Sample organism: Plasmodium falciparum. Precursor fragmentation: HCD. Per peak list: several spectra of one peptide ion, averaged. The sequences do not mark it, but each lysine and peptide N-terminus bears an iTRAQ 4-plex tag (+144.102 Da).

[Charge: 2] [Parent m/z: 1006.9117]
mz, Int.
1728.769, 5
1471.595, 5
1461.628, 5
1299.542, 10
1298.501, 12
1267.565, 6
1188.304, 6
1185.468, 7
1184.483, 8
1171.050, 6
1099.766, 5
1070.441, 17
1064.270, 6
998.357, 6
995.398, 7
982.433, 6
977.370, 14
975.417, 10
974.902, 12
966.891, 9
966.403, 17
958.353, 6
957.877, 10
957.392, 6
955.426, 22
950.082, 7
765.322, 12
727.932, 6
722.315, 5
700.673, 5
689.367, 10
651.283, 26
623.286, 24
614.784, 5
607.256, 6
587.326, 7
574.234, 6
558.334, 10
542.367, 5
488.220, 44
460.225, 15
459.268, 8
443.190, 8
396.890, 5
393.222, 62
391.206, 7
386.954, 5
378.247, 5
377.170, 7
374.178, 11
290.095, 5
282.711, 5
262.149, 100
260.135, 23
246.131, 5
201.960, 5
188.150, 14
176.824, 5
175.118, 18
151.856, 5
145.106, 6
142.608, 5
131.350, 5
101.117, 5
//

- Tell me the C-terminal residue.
  Arginine, written R.

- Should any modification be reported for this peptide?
  Yes, it bears oxidation on M12.

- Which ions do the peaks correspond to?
  145.106 intact tag, 175.118 y1, 260.135 b1, 262.149 y2, 374.178 b2, 460.225 a3, 488.220 b3, 623.286 a4, 651.283 b4, 765.322 b5, 955.426 y8-CH4SO, 974.902 precursor-CH4SO^2+, 975.417 precursor-CH4SO^2+ iso1, 977.370 b7-NH3, 1070.441 y9-CH4SO, 1184.483 y10-CH4SO, 1185.468 y10-CH4SO iso1, 1471.595 b11-H2O

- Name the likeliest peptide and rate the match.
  {"DNNYNNDSFFNM(+15.99)DSR": 0.99}

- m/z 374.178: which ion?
  The ion at m/z 374.178 is b2, corresponding to the first 2 residues (DN), charge 1+.

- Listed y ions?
  y1 and y2.